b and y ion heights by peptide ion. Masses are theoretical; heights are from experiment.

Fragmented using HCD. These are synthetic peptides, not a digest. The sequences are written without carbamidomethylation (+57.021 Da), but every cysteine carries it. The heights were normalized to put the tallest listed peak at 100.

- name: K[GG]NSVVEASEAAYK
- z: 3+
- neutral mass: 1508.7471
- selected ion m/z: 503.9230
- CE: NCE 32
Peak m/z,Rel. Int. [%],Ion
147.113,33,y1
310.176,34,y2
357.188,18,b2
381.213,21,y3
444.220,42,b3
452.250,45,y4
543.289,100,b4
581.293,33,y5
642.357,45,b5
668.325,75,y6
739.362,69,y7
771.400,23,b6
868.405,64,y8
967.473,20,y9
//

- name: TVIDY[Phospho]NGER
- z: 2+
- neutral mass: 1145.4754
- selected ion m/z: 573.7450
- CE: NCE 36
Peak m/z,Rel. Int. [%],Ion
175.119,19,y1
201.123,43,b2
304.162,3,y2
361.183,7,y3
417.145,1,y6++
473.687,5,y7++
475.226,8,y4
718.256,42,y5
833.283,76,y6
946.367,100,y7
1045.435,2,y8
//

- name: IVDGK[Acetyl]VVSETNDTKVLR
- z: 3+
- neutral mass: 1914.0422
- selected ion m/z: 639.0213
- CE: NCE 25
Peak m/z,Rel. Int. [%],Ion
175.119,5,y1
213.160,14,b2
288.203,5,y2
328.187,4,b3
387.271,4,y3
538.291,4,y9++
555.314,2,b5
581.807,17,y10++
631.341,18,y11++
654.382,1,b6
680.875,25,y12++
765.928,6,y13++
794.439,17,y14++
851.952,100,y15++
901.486,15,y16++
946.532,1,y8
1162.606,4,y10
1261.675,1,y11
//

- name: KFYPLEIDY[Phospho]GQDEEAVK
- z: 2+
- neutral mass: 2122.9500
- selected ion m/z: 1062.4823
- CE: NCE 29
Peak m/z,Rel. Int. [%],Ion
147.113,16,y1
246.181,30,y2
276.171,12,b2
317.218,26,y3
439.234,100,b3
446.261,11,y4
575.304,31,y5
649.371,9,b5
778.413,33,b6
843.369,57,y14++
875.411,30,y8
891.497,43,b7
924.901,77,y15++
1006.524,15,b8
1118.440,37,y9
1233.467,61,y10
1346.551,44,y11
1685.731,85,y14
//

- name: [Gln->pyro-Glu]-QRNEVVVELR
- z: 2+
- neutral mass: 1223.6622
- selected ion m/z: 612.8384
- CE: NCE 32
Peak m/z,Rel. Int. [%],Ion
175.119,46,y1
268.140,23,b2
288.203,100,y2
355.185,4,b6++
404.719,4,b7++
417.246,9,y3
511.226,9,b4
516.314,18,y4
610.294,10,b5
615.382,26,y5
709.363,16,b6
714.451,21,y6
808.431,16,b7
843.493,8,y7
937.474,78,b8
957.536,16,y8
1050.558,14,b9
//

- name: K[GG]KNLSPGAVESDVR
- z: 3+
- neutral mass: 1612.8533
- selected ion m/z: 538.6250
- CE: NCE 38
Peak m/z,Rel. Int. [%],Ion
175.119,18,y1
243.145,2,b3++
274.187,100,y2
343.203,3,b5++
371.240,7,b2
389.214,5,y3
391.730,3,b6++
420.240,4,b7++
455.759,5,b8++
465.238,11,y9++
476.246,24,y4
485.283,5,b3
598.367,7,b4
605.289,55,y5
685.399,19,b5
704.357,28,y6
775.394,17,y7
832.416,44,y8
839.473,3,b7
910.510,8,b8
929.469,33,y9
1016.501,1,y10
//